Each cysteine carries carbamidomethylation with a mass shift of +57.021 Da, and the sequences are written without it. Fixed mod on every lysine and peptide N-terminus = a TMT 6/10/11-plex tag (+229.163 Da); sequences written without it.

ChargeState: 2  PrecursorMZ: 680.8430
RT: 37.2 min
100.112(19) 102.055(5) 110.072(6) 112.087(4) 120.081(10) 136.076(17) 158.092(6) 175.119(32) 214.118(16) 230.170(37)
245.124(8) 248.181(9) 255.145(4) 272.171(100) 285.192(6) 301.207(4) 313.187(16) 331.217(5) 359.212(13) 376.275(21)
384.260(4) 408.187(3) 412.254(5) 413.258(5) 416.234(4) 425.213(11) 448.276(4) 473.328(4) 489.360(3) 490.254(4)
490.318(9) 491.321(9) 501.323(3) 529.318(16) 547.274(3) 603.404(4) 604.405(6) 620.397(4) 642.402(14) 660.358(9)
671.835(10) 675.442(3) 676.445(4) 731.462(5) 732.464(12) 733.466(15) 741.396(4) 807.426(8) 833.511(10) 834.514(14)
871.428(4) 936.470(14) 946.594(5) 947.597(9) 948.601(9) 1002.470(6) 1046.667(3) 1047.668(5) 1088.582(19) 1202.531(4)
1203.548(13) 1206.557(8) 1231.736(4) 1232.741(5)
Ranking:
* EMGLFEYSR - 0.99
Modified residues: only the fixed ones
Mass error: +1.4 ppm
Backbone bonds with an ion: 7 of 8
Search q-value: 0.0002
Neutral mass: 1359.671 Da
Order taken from the database: Y7-S8
Fragment ions: 102.055 = immonium E | 112.087 = immonium R-NH3 | 120.081 = immonium F | 136.076 = immonium Y | 158.092 = y1-NH3 | 175.119 = y1 | 230.170 = intact tag | 245.124 = y2-NH3 | 331.217 = a1 | 359.212 = b1 | 408.187 = y3-NH3 | 425.213 = y3 | 490.254 = b2 | 547.274 = b3 | 660.358 = b4 | 671.835 = parent-H2O++ | 807.426 = b5 | 871.428 = y7 | 936.470 = b6 | 1002.470 = y8

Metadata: The sample was obtained from Oceanidesulfovibrio marinus. Conditions of this sample: run type: fraction series; strain: CS1; material: cells. Cleaved with trypsin. Acquisition details: instrument Q Exactive Plus, fragmentation HCD.